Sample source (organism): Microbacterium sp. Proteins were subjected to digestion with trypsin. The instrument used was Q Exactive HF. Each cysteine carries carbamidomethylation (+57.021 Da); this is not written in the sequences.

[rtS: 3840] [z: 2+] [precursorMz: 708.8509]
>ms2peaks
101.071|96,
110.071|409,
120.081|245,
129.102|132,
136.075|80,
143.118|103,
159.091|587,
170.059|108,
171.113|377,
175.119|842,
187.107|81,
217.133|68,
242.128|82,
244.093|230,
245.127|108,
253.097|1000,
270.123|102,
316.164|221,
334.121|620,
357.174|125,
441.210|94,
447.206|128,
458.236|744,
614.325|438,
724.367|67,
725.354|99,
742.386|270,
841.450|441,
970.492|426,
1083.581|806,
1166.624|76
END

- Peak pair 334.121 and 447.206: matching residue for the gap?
  Spacing 113.085 -> leucine or isoleucine (L/I), residue mass 113.084.

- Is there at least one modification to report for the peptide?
  Yes, this peptide carries oxidation on M2.

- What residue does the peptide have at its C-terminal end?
  Arginine, i.e. R.

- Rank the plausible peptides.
  1) WM[+15.9949]IEVQGVPADR (high)

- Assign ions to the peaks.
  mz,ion
101.071,immonium Q
159.091,immonium W
175.119,y1
270.123,b2-CH4SO
334.121,b2
441.210,y4-NH3
447.206,b3
458.236,y4
614.325,y6
724.367,y7-H2O
725.354,y7-NH3
742.386,y7
841.450,y8
970.492,y9
1083.581,y10
1166.624,y11-CH4SO

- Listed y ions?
  y1, y4, y6, y7, y8, y9 and y10.

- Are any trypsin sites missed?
  None were missed.